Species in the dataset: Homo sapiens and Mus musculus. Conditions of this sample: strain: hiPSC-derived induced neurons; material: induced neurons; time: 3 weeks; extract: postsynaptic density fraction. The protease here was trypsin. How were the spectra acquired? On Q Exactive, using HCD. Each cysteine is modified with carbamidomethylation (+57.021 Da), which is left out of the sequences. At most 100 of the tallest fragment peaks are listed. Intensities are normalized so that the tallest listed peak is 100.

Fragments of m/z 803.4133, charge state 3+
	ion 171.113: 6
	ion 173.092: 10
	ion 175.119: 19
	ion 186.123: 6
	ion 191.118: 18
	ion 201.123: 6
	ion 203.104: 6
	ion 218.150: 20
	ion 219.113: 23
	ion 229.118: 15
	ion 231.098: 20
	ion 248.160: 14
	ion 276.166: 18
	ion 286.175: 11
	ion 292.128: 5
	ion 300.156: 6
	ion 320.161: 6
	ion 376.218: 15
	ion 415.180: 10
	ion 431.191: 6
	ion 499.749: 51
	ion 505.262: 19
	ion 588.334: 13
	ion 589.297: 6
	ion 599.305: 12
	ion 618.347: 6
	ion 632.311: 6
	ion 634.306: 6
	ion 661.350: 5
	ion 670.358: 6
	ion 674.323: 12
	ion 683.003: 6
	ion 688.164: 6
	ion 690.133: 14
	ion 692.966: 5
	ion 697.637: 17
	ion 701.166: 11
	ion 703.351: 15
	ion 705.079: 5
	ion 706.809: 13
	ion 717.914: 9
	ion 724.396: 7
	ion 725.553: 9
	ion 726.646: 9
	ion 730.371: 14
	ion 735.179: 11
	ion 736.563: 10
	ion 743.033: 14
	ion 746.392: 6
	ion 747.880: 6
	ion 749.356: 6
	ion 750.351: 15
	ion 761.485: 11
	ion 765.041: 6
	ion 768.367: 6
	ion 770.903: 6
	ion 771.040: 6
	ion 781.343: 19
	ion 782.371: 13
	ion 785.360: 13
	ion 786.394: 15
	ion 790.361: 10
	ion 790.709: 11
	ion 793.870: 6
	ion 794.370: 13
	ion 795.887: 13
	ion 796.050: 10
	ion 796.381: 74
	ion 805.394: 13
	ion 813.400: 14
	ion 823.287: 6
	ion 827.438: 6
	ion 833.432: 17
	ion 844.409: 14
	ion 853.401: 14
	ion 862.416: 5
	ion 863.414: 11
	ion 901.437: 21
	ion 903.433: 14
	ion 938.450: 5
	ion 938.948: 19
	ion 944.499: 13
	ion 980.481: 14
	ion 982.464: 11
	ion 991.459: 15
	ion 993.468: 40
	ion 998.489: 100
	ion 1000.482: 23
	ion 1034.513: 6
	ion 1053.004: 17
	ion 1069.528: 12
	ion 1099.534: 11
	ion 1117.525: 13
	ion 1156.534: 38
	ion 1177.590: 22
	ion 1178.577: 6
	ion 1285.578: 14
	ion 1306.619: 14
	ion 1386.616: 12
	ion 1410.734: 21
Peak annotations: 218.150 is y2 +AK, 730.371 is y8, 844.409 is y10 +GG, 901.437 is y11 +G, 998.489 is y12 +P, 499.749 is y12(2+), 1069.528 is y13 +A, 229.118 is b2 +LD, 827.438 is b9, 670.358 is b15(2+), 1410.734 is b16 +A, 980.481 is y12-18, 661.350 is b15-18(2+), 201.123 is a2
Call: LDLGSGGRAPVGTGTAPGGGPGSGVDAK (fairly confident, 90%)
Calculated mass: 2407.2092 Da
Precursor error: +3.7 ppm
Cleavages seen: 8 of 27
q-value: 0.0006
Source protein: Serine/threonine-protein kinase LMTK3 (LMTK3, Q96Q04)
Protein positions: 1107-1134
Species: Homo sapiens
Probably mixed in: FATEYCNTIEGTAK [z=2] - 219.113 is b2, 320.161 is b3, 376.218 is y4, 505.262 is y5, 618.347 is y6, 833.432 is y8, 993.468 is y9, 1156.534 is y10, 1285.578 is y11, 1386.616 is y12